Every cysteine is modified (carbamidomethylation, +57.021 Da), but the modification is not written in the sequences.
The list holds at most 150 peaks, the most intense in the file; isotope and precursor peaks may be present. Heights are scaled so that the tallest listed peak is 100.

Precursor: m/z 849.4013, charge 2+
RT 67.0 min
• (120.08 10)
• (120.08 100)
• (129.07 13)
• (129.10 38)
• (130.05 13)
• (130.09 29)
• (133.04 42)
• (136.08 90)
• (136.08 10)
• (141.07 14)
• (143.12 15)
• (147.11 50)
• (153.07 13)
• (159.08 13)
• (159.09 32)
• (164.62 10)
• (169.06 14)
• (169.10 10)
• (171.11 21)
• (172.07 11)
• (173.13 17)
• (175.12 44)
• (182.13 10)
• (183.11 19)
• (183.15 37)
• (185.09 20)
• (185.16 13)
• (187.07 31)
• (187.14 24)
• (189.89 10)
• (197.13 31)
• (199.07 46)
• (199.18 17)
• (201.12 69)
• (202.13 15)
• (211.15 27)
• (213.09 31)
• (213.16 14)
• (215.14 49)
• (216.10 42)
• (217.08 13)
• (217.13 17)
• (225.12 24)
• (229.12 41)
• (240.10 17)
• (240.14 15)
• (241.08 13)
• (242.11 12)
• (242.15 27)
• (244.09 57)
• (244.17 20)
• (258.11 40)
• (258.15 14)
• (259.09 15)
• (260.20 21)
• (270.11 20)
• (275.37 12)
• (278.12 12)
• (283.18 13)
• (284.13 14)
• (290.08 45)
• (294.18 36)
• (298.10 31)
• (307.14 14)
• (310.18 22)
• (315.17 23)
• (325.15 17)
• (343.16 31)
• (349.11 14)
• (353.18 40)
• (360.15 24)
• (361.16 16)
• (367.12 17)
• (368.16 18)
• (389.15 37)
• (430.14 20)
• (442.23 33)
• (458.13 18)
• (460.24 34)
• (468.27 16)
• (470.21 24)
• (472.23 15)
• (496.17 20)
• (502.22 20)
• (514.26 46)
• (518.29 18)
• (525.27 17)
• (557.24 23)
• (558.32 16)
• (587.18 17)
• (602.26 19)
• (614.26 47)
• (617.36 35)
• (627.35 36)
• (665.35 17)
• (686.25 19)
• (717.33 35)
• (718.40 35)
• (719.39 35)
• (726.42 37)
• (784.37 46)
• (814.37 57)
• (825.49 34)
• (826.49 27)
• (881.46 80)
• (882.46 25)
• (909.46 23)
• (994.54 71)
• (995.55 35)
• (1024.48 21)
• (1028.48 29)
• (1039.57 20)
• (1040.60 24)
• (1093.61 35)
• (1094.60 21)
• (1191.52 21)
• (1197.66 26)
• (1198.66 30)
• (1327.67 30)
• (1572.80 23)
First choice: EGECEVLYTVEEIK
Certainty: confident, 99%
Error: +0.9 ppm; Share of listed intensity explained: 24%; Specificity: one end was not made by the enzyme; Order taken from the database: E1-G2, E3-E5
Interpreted peaks: y1-18 129.10; y1-17 130.09; C(cam) immonium 133.04; Y immonium 136.08; y1 147.11; a2 159.08; b2-18 169.06; b2 187.07; y2 260.20; b3-18 298.10; int CEV 389.15; b4-18 458.13; y4 518.29; b5-18 587.18; y5 617.36; b6-18 686.25; y6 718.40; y7 881.46; y7+i 882.46; y8 994.54; y8+i 995.55; y9 1093.61

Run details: The protein sample was treated with trypsin for digestion. Which fragmentation method? HCD.